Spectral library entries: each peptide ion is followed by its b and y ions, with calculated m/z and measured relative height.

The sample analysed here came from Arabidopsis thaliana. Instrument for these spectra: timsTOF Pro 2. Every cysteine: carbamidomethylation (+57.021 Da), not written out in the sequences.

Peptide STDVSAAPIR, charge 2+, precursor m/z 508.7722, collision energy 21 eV
385.256	87	y3
456.293	47	y4
490.214	71	b5
527.330	100	y5
561.251	82	b6
614.362	99	y6
713.430	41	y7
828.457	91	y8

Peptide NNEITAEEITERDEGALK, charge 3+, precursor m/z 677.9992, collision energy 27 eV
229.093	67	b2
358.136	65	b3
471.220	52	b4
517.298	32	y5
566.304	67	y10 2+
572.267	44	b5
695.346	58	y12 2+
730.865	45	y13 2+
781.389	100	y14 2+
837.931	65	y15 2+
902.452	68	y16 2+
1389.686	4	y12

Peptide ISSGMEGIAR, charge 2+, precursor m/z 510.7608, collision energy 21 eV
246.156	87	y2
416.262	25	y4
545.304	68	y5
605.260	37	b6
676.345	41	y6
733.366	47	y7
820.398	100	y8
907.430	37	y9

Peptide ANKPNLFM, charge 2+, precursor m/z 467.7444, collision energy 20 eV
297.127	100	y2
525.278	86	b5
621.307	73	y5
638.362	58	b6
749.401	50	y6
785.430	74	b7
863.444	42	y7

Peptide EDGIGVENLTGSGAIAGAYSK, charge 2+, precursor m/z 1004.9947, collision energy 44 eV
302.098	100	b3
525.267	60	y5
571.272	6	b6
596.304	66	y6
709.388	38	y7
814.358	70	b8
924.479	69	y10
927.442	55	b9
981.500	86	y11
1082.548	69	y12
1309.675	61	y14
1438.717	53	y15

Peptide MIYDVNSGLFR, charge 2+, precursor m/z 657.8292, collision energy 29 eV
245.132	80	b2
408.195	100	b3
523.222	89	b4
579.325	63	y5
622.291	65	b5
693.368	42	y6
792.436	35	y7
907.463	61	y8
1070.526	73	y9

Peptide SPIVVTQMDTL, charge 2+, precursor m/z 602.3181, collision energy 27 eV
233.150	85	y2
496.313	73	b5
597.361	86	b6
607.276	92	y5
708.323	97	y6
725.419	100	b7
856.460	36	b8
1072.534	41	b10

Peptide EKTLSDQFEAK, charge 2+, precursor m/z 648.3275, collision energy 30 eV
258.145	100	b2
622.320	65	y5
674.336	57	b6
737.346	61	y6
824.378	64	y7
937.463	45	y8
1038.510	32	y9
1078.505	16	b9
1149.542	51	b10

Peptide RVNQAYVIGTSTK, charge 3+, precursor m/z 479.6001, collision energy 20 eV
436.240	43	y4
493.262	71	y5
569.315	100	b5
606.346	84	y6
705.414	64	y7
732.379	39	b6
831.447	68	b7

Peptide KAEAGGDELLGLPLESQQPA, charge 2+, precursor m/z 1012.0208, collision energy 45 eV
514.262	62	b6
530.257	100	y5
629.289	59	b7
659.299	37	y6
758.332	45	b8
869.436	72	y8
871.416	56	b9
984.500	51	b10
1039.542	46	y10
1041.521	86	b11
1154.605	70	b12
1364.742	39	b14

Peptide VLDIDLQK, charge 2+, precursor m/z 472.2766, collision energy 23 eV
328.187	100	b3
388.255	45	y3
503.282	71	y4
616.366	66	y5
731.393	79	y6
844.477	60	y7

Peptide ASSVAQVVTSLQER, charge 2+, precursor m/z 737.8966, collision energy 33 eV
345.177	32	b4
416.214	79	b5
432.220	23	y3
544.273	67	b6
545.304	94	y4
632.336	67	y5
643.341	50	b7
733.384	68	y6
742.409	43	b8
832.452	78	y7
843.457	100	b9
931.521	48	y8
1043.573	45	b11
1059.579	93	y9
1130.616	41	y10
1229.685	43	y11

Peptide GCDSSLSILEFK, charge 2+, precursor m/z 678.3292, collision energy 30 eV
294.181	100	y2
423.224	100	y3
536.308	17	y4
620.234	89	b6
707.266	63	b7
736.424	53	y6
849.508	35	y7
933.435	92	b9
936.540	78	y8
1023.572	92	y9
1138.599	97	y10